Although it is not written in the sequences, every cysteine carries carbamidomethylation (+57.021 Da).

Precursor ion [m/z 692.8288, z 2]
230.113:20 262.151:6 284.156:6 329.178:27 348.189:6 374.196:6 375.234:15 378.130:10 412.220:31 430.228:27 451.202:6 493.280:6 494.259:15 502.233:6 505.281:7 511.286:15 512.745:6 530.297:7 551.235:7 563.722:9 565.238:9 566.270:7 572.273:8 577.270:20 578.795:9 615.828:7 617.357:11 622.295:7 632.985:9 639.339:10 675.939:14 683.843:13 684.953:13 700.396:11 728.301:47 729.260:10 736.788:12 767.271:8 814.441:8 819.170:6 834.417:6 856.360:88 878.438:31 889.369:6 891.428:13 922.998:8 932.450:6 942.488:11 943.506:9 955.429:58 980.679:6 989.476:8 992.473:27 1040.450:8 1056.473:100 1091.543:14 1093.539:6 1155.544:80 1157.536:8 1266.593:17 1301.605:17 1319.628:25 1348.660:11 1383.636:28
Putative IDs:
1. TQVTVQYM(+15.99)QDR - 99%
Molecular formula: C57H93N17O21S
Calculated mass: 1383.6453 Da
Explained intensity: 53%
Bonds covered: 6 of 10
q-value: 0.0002
From protein: S-adenosylmethionine synthase isoform type-2 (Mat2a, Q3THS6)
Species: Mus musculus
Peak labels: 565.238 -> y4, 728.301 -> y5, 856.360 -> y6, 955.429 -> y7, 1056.473 -> y8, 1155.544 -> y9, 230.113 -> b2, 329.178 -> b3, 430.228 -> b4, 891.428 -> y7-CH4SO, 992.473 -> y8-CH4SO, 1091.543 -> y9-CH4SO, 412.220 -> b4-H2O, 511.286 -> b5-H2O, 639.339 -> b6-H2O

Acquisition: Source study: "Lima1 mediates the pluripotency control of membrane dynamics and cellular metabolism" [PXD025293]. Taxonomy: Mus musculus. Proximity-biotinylated lysates (1 mg) digested with LysC/trypsin; biotinylated peptides enriched with anti-biotin antibody beads; C18 Stage tips; nanoElute C18 90 min gradient; timsTOF Pro positive mode PASEF. Digestion of the proteins employed trypsin. The spectra were recorded on timsTOF Pro. The software merged each recognised isotope cluster into one peak at charge 1.